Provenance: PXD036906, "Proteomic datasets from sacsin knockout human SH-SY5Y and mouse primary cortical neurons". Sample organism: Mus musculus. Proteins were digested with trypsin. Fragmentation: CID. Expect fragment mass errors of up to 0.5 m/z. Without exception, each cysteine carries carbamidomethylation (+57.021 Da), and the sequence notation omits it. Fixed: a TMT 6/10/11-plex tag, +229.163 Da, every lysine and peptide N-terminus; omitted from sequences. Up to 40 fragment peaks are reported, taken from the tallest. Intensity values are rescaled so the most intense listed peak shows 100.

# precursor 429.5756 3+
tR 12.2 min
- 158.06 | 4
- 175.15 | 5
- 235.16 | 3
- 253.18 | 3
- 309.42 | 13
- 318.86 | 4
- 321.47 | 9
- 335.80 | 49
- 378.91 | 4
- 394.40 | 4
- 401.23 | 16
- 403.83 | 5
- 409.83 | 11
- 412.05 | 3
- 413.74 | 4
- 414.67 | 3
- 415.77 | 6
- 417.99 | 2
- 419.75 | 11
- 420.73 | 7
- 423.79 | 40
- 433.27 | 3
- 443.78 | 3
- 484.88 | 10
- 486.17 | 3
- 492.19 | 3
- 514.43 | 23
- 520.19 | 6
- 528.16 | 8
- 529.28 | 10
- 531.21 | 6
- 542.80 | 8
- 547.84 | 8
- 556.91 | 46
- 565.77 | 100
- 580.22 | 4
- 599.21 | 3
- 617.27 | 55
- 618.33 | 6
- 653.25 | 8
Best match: GNLRPSNSGR
ID confidence: 99%
Modified residues: only the fixed ones | Calculated monoisotopic mass: 1285.7054 Da | Precursor error: -0.3 ppm | Matched intensity: 57% | Bond coverage: 8 of 9 | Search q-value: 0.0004 | Source protein: E3 ubiquitin-protein ligase listerin (Ltn1, Q6A009) | Taxon: Mus musculus | Measured neutral mass: 1285.705 Da
Peak annotations: 158.06 y1-NH3, 175.15 y1, 309.42 y6^2, 335.80 b4^2, 401.23 b2, 423.79 p-H2O^3, 433.27 y4, 443.78 y8^2, 484.88 b7^2, 514.43 b3, 520.19 y5, 528.16 b8^2, 547.84 b9-H2O^2, 556.91 b9^2, 617.27 y6, 618.33 y6 isotope